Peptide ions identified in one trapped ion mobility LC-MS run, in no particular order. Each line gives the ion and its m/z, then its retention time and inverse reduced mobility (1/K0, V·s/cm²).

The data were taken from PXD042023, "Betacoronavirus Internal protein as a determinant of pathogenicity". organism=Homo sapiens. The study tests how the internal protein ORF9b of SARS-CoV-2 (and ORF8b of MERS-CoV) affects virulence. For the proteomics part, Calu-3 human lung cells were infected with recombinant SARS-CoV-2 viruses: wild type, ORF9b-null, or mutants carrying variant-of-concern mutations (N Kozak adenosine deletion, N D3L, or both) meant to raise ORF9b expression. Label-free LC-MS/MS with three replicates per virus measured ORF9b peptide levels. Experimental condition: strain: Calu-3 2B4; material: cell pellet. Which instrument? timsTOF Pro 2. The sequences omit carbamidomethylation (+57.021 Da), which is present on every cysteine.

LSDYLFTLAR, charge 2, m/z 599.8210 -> 1/K0 0.916, RT 44.1 min
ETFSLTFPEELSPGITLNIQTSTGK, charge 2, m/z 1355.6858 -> 1/K0 1.394, RT 52.9 min
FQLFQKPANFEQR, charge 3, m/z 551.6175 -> 1/K0 0.815, RT 35.1 min
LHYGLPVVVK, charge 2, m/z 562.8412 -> 1/K0 0.919, RT 32.7 min
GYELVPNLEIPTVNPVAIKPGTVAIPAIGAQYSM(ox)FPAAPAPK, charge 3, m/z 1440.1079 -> 1/K0 1.342, RT 53.6 min
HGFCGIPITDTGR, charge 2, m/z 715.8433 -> 1/K0 0.970, RT 29.3 min
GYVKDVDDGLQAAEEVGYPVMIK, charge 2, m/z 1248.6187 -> 1/K0 1.327, RT 45.1 min
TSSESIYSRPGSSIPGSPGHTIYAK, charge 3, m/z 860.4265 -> 1/K0 1.013, RT 27.2 min
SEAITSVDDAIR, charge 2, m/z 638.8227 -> 1/K0 0.939, RT 29.9 min
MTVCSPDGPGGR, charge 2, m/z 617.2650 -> 1/K0 0.860, RT 17.8 min
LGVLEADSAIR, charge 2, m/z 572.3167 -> 1/K0 0.880, RT 33.8 min
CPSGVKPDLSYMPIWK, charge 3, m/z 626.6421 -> 1/K0 0.866, RT 41.1 min
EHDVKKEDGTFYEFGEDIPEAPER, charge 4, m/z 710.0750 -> 1/K0 0.967, RT 35.6 min
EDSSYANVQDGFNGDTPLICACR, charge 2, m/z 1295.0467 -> 1/K0 1.318, RT 41.3 min
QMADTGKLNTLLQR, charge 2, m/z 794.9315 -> 1/K0 1.100, RT 31.5 min
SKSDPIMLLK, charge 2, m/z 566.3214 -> 1/K0 0.890, RT 28.8 min
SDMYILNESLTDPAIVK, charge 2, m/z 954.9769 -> 1/K0 1.171, RT 46.5 min
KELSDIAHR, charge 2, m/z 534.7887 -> 1/K0 0.848, RT 10.9 min
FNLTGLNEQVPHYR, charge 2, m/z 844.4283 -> 1/K0 1.089, RT 36.5 min
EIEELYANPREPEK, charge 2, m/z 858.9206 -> 1/K0 1.071, RT 24.8 min
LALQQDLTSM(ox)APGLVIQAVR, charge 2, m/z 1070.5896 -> 1/K0 1.263, RT 47.2 min
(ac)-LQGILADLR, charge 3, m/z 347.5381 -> 1/K0 0.735, RT 20.5 min
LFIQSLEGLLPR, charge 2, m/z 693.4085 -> 1/K0 1.005, RT 52.5 min
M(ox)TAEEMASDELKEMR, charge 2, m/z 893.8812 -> 1/K0 1.171, RT 33.7 min
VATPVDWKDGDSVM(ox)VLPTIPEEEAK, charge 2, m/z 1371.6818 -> 1/K0 1.470, RT 43.2 min
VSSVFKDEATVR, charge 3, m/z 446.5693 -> 1/K0 0.771, RT 20.7 min
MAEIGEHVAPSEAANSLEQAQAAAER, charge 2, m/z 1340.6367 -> 1/K0 1.449, RT 36.6 min
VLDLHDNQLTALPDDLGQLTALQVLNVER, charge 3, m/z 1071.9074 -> 1/K0 1.075, RT 54.3 min
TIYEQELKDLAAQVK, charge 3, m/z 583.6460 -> 1/K0 0.855, RT 41.6 min
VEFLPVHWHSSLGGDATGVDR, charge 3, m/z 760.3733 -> 1/K0 0.937, RT 39.5 min
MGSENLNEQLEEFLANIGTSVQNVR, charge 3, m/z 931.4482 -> 1/K0 1.123, RT 57.0 min
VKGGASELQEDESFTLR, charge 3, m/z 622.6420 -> 1/K0 0.880, RT 30.1 min
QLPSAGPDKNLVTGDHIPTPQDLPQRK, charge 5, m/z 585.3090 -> 1/K0 0.907, RT 33.6 min
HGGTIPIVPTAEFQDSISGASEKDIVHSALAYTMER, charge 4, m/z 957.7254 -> 1/K0 1.104, RT 48.2 min
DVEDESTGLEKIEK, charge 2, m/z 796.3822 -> 1/K0 1.050, RT 26.0 min
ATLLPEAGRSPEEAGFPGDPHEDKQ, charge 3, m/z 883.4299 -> 1/K0 1.097, RT 32.5 min
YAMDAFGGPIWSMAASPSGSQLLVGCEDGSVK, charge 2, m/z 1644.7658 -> 1/K0 1.504, RT 52.9 min
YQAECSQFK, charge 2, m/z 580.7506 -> 1/K0 0.878, RT 15.2 min
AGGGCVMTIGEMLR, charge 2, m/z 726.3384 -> 1/K0 1.015, RT 41.4 min
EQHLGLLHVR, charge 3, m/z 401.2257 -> 1/K0 0.736, RT 21.5 min